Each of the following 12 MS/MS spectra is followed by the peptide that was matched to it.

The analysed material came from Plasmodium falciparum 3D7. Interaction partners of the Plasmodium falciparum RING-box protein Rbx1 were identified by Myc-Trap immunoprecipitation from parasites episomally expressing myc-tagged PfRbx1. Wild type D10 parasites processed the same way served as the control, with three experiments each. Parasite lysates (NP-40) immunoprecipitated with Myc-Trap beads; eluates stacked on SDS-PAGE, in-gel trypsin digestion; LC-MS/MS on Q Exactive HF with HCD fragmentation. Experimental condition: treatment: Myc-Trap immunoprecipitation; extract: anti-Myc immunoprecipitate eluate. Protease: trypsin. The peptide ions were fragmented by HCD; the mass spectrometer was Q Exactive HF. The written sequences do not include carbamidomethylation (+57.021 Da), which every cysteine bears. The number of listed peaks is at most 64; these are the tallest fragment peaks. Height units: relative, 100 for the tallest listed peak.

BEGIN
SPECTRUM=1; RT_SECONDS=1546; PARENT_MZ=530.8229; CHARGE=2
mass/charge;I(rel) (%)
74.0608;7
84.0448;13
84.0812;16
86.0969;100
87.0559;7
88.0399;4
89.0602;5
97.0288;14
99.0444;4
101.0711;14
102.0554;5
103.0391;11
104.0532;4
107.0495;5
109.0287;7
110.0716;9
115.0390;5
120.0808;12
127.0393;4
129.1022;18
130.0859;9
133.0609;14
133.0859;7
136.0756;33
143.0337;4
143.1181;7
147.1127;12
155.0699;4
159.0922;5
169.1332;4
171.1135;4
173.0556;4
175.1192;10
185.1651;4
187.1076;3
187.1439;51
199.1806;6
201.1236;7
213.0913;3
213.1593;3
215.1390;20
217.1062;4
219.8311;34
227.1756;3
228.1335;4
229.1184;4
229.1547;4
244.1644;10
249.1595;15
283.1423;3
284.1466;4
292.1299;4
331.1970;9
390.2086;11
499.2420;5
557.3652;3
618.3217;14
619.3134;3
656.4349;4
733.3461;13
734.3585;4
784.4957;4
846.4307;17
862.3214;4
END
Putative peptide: LYQVILSPK
Reliability: firm
Other contenders: none close
Error: -1.5 ppm
Share of listed intensity explained: 40%
Precursor neutral mass: 1059.631 Da
Annotation: 84.0448 = imm Q-NH3; 84.0812 = imm K-NH3; 86.0969 = imm L/I; 101.0711 = imm Q; 129.1022 = y1-H2O; 130.0859 = y1-NH3; 136.0756 = imm Y; 147.1127 = y1; 244.1644 = y2; 249.1595 = a2; 331.1970 = y3; 557.3652 = y5; 656.4349 = y6; 784.4957 = y7

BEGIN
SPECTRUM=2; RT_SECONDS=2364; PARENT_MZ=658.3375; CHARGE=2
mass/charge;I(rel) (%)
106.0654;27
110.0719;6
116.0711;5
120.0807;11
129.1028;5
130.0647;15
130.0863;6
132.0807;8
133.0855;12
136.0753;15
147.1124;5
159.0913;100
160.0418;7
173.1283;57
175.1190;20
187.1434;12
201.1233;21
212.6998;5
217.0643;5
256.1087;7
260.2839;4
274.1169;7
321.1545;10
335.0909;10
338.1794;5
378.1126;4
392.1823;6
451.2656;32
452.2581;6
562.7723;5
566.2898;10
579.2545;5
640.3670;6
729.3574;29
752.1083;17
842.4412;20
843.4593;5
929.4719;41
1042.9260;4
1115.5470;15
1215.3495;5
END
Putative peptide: SLWSLYDLYR
Reliability: firm
Other contenders: none close
Error: -0.3 ppm
Share of listed intensity explained: 67%
Precursor neutral mass: 1314.660 Da
Annotation: 136.0753 = imm Y; 159.0913 = imm W; 173.1283 = a2; 175.1190 = y1; 201.1233 = b2; 256.1087 = WS-H2O internal; 274.1169 = WS internal; 321.1545 = y2-NH3; 338.1794 = y2; 392.1823 = LYD internal; 451.2656 = y3; 566.2898 = y4; 729.3574 = y5; 842.4412 = y6; 929.4719 = y7; 1115.5470 = y8

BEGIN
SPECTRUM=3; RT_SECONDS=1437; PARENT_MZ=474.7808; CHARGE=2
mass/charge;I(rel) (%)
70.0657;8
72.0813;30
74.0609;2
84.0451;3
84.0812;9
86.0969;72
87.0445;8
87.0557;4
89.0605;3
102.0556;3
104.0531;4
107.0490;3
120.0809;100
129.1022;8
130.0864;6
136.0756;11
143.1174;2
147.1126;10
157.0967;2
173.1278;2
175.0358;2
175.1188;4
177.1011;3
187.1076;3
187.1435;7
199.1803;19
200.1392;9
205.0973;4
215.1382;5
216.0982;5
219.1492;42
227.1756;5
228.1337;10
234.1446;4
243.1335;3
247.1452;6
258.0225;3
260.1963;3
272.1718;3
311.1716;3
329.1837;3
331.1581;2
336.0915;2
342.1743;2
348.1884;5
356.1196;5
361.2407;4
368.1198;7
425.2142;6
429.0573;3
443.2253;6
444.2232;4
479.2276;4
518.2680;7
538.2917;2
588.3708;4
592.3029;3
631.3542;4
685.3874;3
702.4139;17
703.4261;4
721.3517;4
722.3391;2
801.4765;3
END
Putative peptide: FVNLNTIK
Reliability: firm
Other contenders: none close
Error: +3.2 ppm
Share of listed intensity explained: 70%
Precursor neutral mass: 947.547 Da
Annotation: 72.0813 = imm V; 74.0609 = imm T; 84.0812 = imm K-NH3; 86.0969 = imm L/I; 87.0557 = imm N; 120.0809 = imm F; 129.1022 = y1-H2O; 130.0864 = y1-NH3; 147.1126 = y1; 187.1435 = TI-CO internal; 200.1392 = NL-CO internal; 215.1382 = TI internal; 216.0982 = NT internal; 219.1492 = a2; 228.1337 = NL internal; 247.1452 = b2; 260.1963 = y2; 311.1716 = LNT-H2O internal; 329.1837 = LNT internal; 342.1743 = NLN internal; 361.2407 = y3; 443.2253 = NLNT internal; 588.3708 = y5; 685.3874 = y6-NH3; 702.4139 = y6; 801.4765 = y7

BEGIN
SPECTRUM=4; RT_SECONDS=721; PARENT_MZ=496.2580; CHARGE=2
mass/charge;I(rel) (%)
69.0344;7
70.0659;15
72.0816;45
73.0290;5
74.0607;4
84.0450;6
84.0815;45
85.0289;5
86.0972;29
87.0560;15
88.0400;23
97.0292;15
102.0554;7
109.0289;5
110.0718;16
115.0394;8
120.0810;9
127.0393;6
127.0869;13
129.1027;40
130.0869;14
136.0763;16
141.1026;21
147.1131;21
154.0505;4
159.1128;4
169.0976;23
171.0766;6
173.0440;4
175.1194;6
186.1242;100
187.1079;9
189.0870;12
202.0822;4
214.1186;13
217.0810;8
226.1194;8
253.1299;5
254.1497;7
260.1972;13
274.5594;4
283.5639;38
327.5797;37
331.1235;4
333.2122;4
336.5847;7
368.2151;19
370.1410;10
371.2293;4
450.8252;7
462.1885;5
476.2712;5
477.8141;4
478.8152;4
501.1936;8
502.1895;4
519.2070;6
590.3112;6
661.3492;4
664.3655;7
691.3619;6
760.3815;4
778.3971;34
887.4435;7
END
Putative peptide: NVSTNSEIK
Reliability: firm
Other contenders: none close
Error: +3.3 ppm
Share of listed intensity explained: 48%
Precursor neutral mass: 990.501 Da
Annotation: 72.0816 = imm V; 74.0607 = imm T; 84.0450 = imm E-H2O; 84.0815 = imm K-NH3; 86.0972 = imm L/I; 87.0560 = a1; 102.0554 = imm E; 129.1027 = y1-H2O; 130.0869 = y1-NH3; 147.1131 = y1; 186.1242 = a2; 214.1186 = b2; 260.1972 = y2; 331.1235 = NSE internal; 371.2293 = y3-H2O; 476.2712 = y4; 590.3112 = y5; 691.3619 = y6; 760.3815 = y7-H2O; 778.3971 = y7

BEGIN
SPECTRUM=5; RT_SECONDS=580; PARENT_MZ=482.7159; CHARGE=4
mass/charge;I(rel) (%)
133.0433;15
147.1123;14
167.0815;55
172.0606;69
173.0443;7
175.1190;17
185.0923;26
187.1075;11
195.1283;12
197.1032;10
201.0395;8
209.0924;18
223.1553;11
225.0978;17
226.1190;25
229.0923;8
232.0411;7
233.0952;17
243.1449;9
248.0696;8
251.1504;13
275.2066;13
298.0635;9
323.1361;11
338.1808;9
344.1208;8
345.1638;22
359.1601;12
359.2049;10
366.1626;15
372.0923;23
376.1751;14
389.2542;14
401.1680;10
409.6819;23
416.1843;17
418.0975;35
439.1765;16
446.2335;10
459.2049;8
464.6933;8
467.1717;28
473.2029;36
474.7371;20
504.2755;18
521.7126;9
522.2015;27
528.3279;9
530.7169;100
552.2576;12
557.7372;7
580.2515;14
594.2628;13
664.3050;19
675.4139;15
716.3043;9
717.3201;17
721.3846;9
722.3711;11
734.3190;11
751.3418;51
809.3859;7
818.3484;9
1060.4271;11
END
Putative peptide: EMSHIHNNDVSCDNKK
Reliability: good
Other contenders: none close
Error: +1.7 ppm
Share of listed intensity explained: 36%
Precursor neutral mass: 1926.834 Da
Annotation: 133.0433 = imm C(cam); 147.1123 = y1; 195.1283 = y3(2+); 233.0952 = a2; 275.2066 = y2; 338.1808 = SHI internal; 344.1208 = NND internal; 359.1601 = b6-H2O(2+); 376.1751 = y6(2+); 416.1843 = b7-H2O(2+); 467.1717 = b4-H2O; 473.2029 = b8-H2O(2+); 504.2755 = y4; 530.7169 = b9-H2O(2+); 580.2515 = b5-H2O; 664.3050 = y5; 751.3418 = y6; 1060.4271 = b9-H2O

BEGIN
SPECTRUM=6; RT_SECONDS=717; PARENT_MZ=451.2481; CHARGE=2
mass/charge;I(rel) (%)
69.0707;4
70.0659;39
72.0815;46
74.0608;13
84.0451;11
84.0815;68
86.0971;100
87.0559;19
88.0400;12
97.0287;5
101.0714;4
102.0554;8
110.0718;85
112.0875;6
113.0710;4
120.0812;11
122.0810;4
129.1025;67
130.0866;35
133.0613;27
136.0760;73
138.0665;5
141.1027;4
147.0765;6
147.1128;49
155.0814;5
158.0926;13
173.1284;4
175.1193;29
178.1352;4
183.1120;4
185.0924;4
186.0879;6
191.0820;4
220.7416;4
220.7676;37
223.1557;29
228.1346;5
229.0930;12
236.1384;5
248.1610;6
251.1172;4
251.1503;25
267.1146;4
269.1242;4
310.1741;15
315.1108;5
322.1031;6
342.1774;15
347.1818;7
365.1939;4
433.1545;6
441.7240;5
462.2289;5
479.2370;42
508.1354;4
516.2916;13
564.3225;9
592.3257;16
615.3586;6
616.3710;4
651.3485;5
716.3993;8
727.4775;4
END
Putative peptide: HINNIYK
Reliability: good
Other contenders: none close
Error: -0.1 ppm
Share of listed intensity explained: 62%
Precursor neutral mass: 900.482 Da
Annotation: 84.0815 = imm K-NH3; 86.0971 = imm L/I; 87.0559 = imm N; 110.0718 = imm H; 129.1025 = y1-H2O; 130.0866 = y1-NH3; 136.0760 = imm Y; 147.1128 = y1; 223.1557 = a2; 228.1346 = IN internal; 229.0930 = NN internal; 251.1503 = b2; 310.1741 = y2; 342.1774 = INN internal; 347.1818 = b3-H2O; 365.1939 = b3; 479.2370 = b4; 564.3225 = a5; 592.3257 = b5; 651.3485 = y5

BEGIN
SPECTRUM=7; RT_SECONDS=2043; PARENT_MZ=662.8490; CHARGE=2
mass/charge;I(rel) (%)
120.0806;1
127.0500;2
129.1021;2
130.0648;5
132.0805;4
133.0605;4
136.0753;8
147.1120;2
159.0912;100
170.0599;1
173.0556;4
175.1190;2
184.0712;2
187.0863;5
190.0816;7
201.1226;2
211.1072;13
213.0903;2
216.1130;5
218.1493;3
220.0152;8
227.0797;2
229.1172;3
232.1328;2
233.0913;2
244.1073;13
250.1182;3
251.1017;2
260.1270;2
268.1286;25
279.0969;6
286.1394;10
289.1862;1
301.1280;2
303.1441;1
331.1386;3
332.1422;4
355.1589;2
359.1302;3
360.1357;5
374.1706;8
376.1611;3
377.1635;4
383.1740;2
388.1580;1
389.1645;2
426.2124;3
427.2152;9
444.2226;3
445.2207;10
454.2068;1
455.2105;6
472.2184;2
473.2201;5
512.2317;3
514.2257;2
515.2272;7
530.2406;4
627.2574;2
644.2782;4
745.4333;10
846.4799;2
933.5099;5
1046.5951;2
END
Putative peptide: YDLSTPFNVIR
Reliability: good
Other contenders: none close
Error: +0.9 ppm
Share of listed intensity explained: 12%
Precursor neutral mass: 1323.683 Da
Annotation: 120.0806 = imm F; 136.0753 = imm Y; 175.1190 = y1; 251.1017 = a2; 279.0969 = b2; 374.1706 = b3-H2O; 745.4333 = y6; 846.4799 = y7; 933.5099 = y8; 1046.5951 = y9

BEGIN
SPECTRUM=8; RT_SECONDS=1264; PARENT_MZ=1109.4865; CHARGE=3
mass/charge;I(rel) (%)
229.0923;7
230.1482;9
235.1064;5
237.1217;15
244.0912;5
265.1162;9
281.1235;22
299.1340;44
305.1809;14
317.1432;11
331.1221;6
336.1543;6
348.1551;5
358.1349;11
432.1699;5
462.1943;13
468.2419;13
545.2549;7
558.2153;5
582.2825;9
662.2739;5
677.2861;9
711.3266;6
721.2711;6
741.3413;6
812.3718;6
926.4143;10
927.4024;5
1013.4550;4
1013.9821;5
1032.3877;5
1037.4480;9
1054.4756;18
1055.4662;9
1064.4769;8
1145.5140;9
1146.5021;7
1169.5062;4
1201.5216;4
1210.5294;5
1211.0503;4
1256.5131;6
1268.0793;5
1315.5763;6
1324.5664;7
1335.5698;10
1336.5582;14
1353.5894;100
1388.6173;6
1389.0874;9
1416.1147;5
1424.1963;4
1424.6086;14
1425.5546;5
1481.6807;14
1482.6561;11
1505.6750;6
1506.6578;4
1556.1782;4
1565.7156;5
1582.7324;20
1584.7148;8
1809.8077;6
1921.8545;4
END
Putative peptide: NTTYAENNEYTSENITKPSDQNTENYGTK
Reliability: firm
Other contenders: none close
Error: -3.5 ppm
Share of listed intensity explained: 74%
Precursor neutral mass: 3325.438 Da
Annotation: 229.0923 = NN internal; 230.1482 = y2-H2O; 235.1064 = YA internal; 237.1217 = TY-CO internal; 244.0912 = EN internal; 265.1162 = TY internal; 299.1340 = b3-H2O; 305.1809 = y3; 317.1432 = b3; 331.1221 = SEN internal; 336.1543 = TYA internal; 358.1349 = ENN internal; 432.1699 = TSEN internal; 462.1943 = b4-H2O; 468.2419 = y4; 582.2825 = y5; 662.2739 = b6-H2O; 677.2861 = y12(2+); 711.3266 = y6; 741.3413 = y13(2+); 812.3718 = y7; 926.4143 = y8; 1013.4550 = y18(2+); 1037.4480 = y9-NH3; 1054.4756 = y9; 1055.4662 = y19-NH3(2+); 1145.5140 = y20(2+); 1169.5062 = y10; 1201.5216 = y21-NH3(2+); 1256.5131 = y11; 1315.5763 = y23-NH3(2+); 1335.5698 = y12-H2O; 1336.5582 = y12-NH3; 1353.5894 = y12; 1388.6173 = y24(2+); 1481.6807 = y13; 1505.6750 = y26(2+); 1556.1782 = y27(2+); 1565.7156 = y14-NH3; 1582.7324 = y14; 1921.8545 = y17-NH3

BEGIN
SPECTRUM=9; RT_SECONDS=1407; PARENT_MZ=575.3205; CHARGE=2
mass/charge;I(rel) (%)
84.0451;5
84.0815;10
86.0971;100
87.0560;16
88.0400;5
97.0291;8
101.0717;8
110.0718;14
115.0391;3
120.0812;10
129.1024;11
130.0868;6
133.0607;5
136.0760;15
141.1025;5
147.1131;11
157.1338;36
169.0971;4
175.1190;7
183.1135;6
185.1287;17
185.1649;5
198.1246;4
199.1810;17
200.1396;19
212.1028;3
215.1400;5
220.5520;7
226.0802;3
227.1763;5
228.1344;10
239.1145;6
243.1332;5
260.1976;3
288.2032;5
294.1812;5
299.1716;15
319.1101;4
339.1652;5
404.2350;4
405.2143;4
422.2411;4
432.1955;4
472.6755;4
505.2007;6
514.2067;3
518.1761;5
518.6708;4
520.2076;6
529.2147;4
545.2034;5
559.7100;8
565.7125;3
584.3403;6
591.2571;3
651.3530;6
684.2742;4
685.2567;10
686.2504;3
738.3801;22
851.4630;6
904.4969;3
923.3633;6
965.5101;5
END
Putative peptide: ALNISTQQFK
Reliability: good
Other contenders: none close
Error: +6.5 ppm
Share of listed intensity explained: 57%
Precursor neutral mass: 1148.626 Da
Annotation: 84.0451 = imm Q-NH3; 84.0815 = imm K-NH3; 86.0971 = imm L/I; 87.0560 = imm N; 101.0717 = imm Q; 120.0812 = imm F; 129.1024 = y1-H2O; 130.0868 = y1-NH3; 147.1131 = y1; 157.1338 = a2; 185.1287 = b2; 200.1396 = LN-CO internal; 228.1344 = LN internal; 294.1812 = y2; 299.1716 = b3; 405.2143 = y3-NH3; 422.2411 = y3; 651.3530 = y5; 738.3801 = y6; 851.4630 = y7; 965.5101 = y8

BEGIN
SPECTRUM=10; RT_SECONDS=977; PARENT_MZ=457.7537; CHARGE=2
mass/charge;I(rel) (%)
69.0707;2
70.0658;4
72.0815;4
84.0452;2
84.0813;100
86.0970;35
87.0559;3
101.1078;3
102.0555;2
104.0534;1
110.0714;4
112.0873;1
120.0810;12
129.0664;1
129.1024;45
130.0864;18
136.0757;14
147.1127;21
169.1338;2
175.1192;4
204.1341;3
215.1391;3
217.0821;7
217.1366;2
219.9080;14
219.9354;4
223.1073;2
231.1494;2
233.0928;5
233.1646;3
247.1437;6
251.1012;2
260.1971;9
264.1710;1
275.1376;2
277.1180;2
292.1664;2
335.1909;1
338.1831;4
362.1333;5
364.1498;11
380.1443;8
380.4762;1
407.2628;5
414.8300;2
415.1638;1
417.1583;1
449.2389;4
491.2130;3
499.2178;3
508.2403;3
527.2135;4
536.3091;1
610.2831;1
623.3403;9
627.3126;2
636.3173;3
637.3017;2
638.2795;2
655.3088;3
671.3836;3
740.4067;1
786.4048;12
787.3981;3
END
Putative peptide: KYSEFIK
Reliability: firm
Other contenders: none close
Error: +2.1 ppm
Share of listed intensity explained: 76%
Precursor neutral mass: 913.493 Da
Annotation: 84.0452 = imm E-H2O; 84.0813 = imm K-NH3; 86.0970 = imm L/I; 101.1078 = a1; 102.0555 = imm E; 120.0810 = imm F; 129.1024 = y1-H2O; 130.0864 = y1-NH3; 136.0757 = imm Y; 147.1127 = y1; 260.1971 = y2; 264.1710 = a2; 275.1376 = b2-NH3; 292.1664 = b2; 362.1333 = YSE-H2O internal; 364.1498 = SEF internal; 380.1443 = YSE internal; 407.2628 = y3; 449.2389 = p-NH3(2+); 491.2130 = b4-NH3; 508.2403 = b4; 527.2135 = YSEF internal; 536.3091 = y4; 623.3403 = y5; 627.3126 = a5; 637.3017 = b5-H2O; 638.2795 = b5-NH3; 655.3088 = b5; 786.4048 = y6

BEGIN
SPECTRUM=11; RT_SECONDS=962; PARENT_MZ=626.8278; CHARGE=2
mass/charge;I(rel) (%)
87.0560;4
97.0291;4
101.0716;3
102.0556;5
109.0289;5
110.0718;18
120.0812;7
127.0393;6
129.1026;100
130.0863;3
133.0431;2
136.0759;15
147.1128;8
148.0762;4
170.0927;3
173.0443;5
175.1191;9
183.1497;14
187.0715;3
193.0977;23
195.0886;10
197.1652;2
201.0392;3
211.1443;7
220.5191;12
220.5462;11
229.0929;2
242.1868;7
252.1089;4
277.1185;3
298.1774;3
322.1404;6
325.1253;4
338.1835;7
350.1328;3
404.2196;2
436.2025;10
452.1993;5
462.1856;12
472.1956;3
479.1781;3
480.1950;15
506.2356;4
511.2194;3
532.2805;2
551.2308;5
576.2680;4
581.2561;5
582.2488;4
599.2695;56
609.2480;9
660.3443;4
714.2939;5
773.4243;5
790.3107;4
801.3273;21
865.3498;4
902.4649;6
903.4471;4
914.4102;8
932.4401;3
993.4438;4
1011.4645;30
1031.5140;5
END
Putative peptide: IKPLSYDSSDK
Reliability: firm
Other contenders: none close
Error: +5.1 ppm
Share of listed intensity explained: 40%
Precursor neutral mass: 1251.641 Da
Annotation: 129.1026 = y1-H2O; 130.0863 = y1-NH3; 136.0759 = imm Y; 147.1128 = y1; 242.1868 = b2; 298.1774 = PLS internal; 436.2025 = y4; 506.2356 = y9(2+); 551.2308 = y5; 576.2680 = PLSYD internal; 714.2939 = y6; 801.3273 = y7; 914.4102 = y8; 993.4438 = y9-H2O; 1011.4645 = y9

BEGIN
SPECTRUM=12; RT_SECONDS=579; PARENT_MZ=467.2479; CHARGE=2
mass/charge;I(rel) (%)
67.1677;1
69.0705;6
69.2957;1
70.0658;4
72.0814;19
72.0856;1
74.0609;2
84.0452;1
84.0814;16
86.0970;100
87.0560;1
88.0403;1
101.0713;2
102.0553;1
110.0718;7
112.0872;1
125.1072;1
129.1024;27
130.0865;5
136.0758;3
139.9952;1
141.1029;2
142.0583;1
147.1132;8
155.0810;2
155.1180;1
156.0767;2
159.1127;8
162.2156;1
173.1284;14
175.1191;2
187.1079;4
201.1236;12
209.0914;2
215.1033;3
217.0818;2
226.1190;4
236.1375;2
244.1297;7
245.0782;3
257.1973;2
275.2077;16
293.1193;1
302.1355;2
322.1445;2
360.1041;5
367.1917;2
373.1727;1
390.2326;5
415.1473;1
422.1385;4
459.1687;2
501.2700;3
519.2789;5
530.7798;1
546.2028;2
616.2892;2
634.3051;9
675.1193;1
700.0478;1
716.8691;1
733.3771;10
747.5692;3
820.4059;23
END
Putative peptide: ISVDEDKK
Reliability: firm
Other contenders: none close
Error: -0.2 ppm
Share of listed intensity explained: 81%
Precursor neutral mass: 932.481 Da
Annotation: 72.0814 = imm V; 84.0452 = imm E-H2O; 84.0814 = imm K-NH3; 86.0970 = imm L/I; 88.0403 = imm D; 102.0553 = imm E; 129.1024 = y1-H2O; 130.0865 = y1-NH3; 147.1132 = y1; 159.1127 = SV-CO internal; 173.1284 = a2; 187.1079 = SV internal; 201.1236 = b2; 215.1033 = VD internal; 217.0818 = DE-CO internal; 244.1297 = DK internal; 245.0782 = DE internal; 257.1973 = y2-H2O; 275.2077 = y2; 302.1355 = SVD internal; 360.1041 = DED internal; 367.1917 = y6(2+); 373.1727 = EDK internal; 390.2326 = y3; 501.2700 = y4-H2O; 519.2789 = y4; 616.2892 = y5-H2O; 634.3051 = y5; 733.3771 = y6; 820.4059 = y7